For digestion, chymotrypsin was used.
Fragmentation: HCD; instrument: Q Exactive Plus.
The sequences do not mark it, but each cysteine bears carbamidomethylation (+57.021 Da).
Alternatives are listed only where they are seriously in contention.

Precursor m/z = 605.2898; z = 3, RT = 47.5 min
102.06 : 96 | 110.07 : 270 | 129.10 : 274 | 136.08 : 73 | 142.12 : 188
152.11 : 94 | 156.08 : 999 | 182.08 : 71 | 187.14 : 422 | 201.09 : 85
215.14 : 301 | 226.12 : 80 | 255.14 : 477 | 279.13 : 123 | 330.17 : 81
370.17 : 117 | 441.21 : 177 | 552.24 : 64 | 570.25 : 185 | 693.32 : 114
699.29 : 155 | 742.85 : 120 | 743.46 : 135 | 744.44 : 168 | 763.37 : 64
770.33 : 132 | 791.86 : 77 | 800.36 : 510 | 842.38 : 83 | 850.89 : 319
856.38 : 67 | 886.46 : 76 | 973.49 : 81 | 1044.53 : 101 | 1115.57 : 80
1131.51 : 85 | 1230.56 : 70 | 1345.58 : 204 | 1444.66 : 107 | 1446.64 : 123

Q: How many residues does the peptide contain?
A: 17 residues long.

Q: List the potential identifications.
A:
#1 LTDVTREASAAEEADVH | very high, 99%

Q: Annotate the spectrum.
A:
  102.06 immonium E
  110.07 immonium H
  156.08 y1
  187.14 a2
  201.09 internal EA
  215.14 b2
  255.14 y2
  330.17 b3
  370.17 y3
  441.21 y4
  552.24 y5-H2O
  570.25 y5
  693.32 y13(2+)
  699.29 y6
  742.85 y14(2+)
  770.33 y7
  791.86 y15-NH3(2+)
  800.36 y15(2+)
  850.89 y16(2+)
  886.46 b8
  973.49 b9
  1044.53 b10
  1115.57 b11

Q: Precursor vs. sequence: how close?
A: The mass error is -0.8 ppm, as the calculated m/z is 605.2903.

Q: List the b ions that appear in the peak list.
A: b2, b3, b8, b9, b10 and b11.

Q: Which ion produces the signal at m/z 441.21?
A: m/z 441.21 represents y4, namely the last 4 residues (ADVH), charge 1+.

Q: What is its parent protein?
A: Enolase-phosphatase E1 (ENOPH1, Q9UHY7), residues 210 to 226.